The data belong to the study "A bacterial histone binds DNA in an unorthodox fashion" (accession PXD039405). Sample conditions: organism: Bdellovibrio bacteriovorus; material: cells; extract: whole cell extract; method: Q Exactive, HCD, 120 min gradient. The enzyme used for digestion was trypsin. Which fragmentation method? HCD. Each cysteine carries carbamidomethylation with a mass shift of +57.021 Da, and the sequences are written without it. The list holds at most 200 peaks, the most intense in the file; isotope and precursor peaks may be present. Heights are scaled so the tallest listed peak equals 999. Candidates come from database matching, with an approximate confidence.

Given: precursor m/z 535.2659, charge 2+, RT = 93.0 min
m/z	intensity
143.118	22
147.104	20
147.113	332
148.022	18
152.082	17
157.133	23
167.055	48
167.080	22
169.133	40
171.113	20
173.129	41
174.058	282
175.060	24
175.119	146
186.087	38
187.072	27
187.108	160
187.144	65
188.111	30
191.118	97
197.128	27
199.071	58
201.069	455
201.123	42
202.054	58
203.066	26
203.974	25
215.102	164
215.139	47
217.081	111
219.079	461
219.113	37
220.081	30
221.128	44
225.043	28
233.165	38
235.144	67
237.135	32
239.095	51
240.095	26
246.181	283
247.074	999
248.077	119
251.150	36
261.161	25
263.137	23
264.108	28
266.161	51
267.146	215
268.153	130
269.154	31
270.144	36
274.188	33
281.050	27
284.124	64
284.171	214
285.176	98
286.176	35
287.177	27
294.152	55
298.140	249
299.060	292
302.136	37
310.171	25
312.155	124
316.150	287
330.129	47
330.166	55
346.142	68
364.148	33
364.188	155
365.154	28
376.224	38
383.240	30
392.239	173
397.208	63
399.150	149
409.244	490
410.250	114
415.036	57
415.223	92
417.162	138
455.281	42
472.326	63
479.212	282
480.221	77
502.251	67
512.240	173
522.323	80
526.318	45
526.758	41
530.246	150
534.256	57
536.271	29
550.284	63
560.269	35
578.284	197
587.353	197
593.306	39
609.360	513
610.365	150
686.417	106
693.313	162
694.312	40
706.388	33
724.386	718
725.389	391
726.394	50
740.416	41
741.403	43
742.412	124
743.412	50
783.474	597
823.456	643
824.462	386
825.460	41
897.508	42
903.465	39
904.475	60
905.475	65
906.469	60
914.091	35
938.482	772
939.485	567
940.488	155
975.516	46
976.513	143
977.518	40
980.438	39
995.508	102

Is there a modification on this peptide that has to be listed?
None.

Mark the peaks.
147.113 y1, 246.181 y2, 409.244 y3, 522.323 y4, 609.360 y5, 724.386 y6, 823.456 y7, 938.482 y8, 247.074 b2, 346.142 b3, 219.079 a2, 284.124 int VDS-H2O, 298.140 int DSL-H2O, 302.136 int VDS, 316.150 int DSL, 330.129 int DVD, 364.188 int SLY, 376.224 int LYV, 417.162 int DVDS, 479.212 int DSLY, 220.081 a2 iso1, 248.077 b2 iso1, 410.250 y3 iso1, 610.365 y5 iso1, 725.389 y6 iso1, 726.394 y6 iso2, 824.462 y7 iso1, 825.460 y7 iso2, 939.485 y8 iso1, 940.488 y8 iso2

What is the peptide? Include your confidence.
MDVDSLYVK (prob. 0.99)

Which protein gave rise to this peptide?
Large ribosomal subunit protein uL22 (rplV, Q6MJ19, Bdellovibrio bacteriovorus), residues 64 to 72.